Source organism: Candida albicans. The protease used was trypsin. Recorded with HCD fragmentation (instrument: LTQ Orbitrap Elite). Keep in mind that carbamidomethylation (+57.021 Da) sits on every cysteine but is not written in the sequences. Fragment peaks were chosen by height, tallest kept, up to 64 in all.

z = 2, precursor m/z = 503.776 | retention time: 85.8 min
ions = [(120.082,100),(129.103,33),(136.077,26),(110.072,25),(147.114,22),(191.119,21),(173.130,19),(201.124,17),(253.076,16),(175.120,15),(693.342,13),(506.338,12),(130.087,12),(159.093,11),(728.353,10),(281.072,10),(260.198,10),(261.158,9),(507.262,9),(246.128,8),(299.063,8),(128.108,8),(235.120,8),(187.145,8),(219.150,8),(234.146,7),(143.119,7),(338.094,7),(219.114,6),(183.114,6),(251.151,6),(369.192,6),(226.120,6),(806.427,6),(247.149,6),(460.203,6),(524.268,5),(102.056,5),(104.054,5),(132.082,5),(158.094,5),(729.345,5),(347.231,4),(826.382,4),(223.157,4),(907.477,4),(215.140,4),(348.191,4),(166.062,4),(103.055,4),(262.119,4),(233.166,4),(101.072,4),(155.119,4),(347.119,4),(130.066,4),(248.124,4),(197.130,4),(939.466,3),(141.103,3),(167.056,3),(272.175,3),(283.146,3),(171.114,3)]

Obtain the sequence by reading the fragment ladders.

The precursor m/z of 503.776 at charge 2+ translates to a neutral mass of 1005.537 Da.

With water plus a proton (19.018) as the starting point, the y ladder from the C-terminus reads:
y1 147.114: +128.096 = K
y2 234.146: +87.032 = S
y3 347.231: +113.085 = L/I
y4 507.262: +160.031 = C(+57.02)
y5 693.342: +186.080 = W
y6 806.427: +113.085 = L/I
y7 907.477: +101.050 = T
End of the y ladder to MH+: 99.07 = V

Matched to VTIWCLSK, 1005.532 Da calc. The mass differences alone cannot distinguish L from I.

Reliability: 99%
Annotated peaks: 147.114 (y1), 234.146 (y2), 347.231 (y3), 507.262 (y4), 693.342 (y5), 806.427 (y6), 907.477 (y7), 201.124 (b2), 129.103 (y1-H2O), 130.087 (y1-NH3), 183.114 (b2-H2O), 173.130 (a2), 460.203 (int(IWC)), 159.093 (imm W)